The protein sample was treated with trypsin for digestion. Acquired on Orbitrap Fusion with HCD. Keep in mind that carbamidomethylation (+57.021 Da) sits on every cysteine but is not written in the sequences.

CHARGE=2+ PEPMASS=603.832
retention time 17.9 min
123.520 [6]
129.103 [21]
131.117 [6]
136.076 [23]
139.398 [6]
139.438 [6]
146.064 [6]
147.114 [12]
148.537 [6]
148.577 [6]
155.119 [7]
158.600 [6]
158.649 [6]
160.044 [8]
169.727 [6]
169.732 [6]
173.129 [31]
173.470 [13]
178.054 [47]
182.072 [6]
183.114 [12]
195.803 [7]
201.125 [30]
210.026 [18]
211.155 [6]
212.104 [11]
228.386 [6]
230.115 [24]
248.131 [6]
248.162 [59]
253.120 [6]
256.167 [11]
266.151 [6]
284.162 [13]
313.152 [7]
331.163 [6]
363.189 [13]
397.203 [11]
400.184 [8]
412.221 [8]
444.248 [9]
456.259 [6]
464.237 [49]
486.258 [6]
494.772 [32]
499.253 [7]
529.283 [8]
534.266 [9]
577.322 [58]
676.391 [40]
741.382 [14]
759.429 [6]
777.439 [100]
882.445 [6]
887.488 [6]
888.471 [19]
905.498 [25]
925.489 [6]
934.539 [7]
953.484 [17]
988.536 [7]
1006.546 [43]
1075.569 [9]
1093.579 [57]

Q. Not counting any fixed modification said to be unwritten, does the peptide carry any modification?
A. No, nothing to report.

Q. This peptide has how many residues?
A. 11 amino acid residues.

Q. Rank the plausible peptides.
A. ISTQTVITDTK (prob. 99%)

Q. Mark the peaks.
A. y7 at 777.439; y2 at 248.162; y5 at 577.322; y10 at 1093.579; y4 at 464.237; y9 at 1006.546; y6 at 676.391; y9-H2O++ at 494.772; a2 at 173.129; b2 at 201.125; y8 at 905.498; internal-TQ at 230.115; y1-H2O at 129.103; y8-NH3 at 888.471; y3 at 363.189; b3-H2O at 284.162; b2-H2O at 183.114; y1 at 147.114; internal-TQ-H2O at 212.104; y10-H2O at 1075.569; y8-H2O++ at 444.248; b4-H2O at 412.221; y9-H2O at 988.536; internal-TQT-H2O at 313.152; y7-H2O at 759.429; y8-H2O at 887.488; internal-TQT at 331.163

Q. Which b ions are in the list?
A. b2.

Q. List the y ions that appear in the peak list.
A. y1, y2, y3, y4, y5, y6, y7, y8, y9 and y10.